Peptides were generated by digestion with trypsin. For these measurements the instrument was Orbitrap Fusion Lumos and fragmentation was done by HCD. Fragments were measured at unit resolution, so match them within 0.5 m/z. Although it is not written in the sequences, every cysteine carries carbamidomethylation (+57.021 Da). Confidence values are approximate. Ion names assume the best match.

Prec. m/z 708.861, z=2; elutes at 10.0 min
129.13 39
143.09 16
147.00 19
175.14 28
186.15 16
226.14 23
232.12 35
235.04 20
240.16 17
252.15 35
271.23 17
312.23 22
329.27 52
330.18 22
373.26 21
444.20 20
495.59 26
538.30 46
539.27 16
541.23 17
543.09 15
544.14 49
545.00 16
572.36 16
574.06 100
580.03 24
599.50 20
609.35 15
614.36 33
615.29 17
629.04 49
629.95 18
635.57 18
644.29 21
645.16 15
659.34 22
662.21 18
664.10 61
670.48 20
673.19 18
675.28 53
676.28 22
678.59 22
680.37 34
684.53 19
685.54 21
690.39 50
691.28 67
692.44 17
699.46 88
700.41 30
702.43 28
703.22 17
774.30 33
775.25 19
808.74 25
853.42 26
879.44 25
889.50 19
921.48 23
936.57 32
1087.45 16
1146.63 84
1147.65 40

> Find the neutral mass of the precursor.
By the relation M = (m/z − 1.00728) × 2, M is 1415.707 Da.

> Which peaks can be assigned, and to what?
175.14 y1 +R | 312.23 y2 +H | 538.30 y4 +PE | 675.28 y5 +H | 774.30 y6 +V | 921.48 y7 +F | 1146.63 y9 +PQ | 574.06 y9++ | 143.09 b2 +AA | 271.23 b3 +Q | 879.44 b8 | 1087.45 b10-H2O | 539.27 y4 isotope | 676.28 y5 isotope | 775.25 y6 isotope | 1147.65 y9 isotope

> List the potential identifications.
AAQPQFVHPEHR (prob. 99%)

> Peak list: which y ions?
y1, y2, y4, y5, y6, y7 and y9.

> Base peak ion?
For m/z 574.06, the assignment is y9++: the last 9 residues (PQFVHPEHR), charge 2+.

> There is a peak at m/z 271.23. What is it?
m/z 271.23 is labelled b3, which refers to the first 3 residues (AAQ), charge 1+.

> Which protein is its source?
Calsyntenin-1 (CLSTN1, O94985), residues 826 to 837.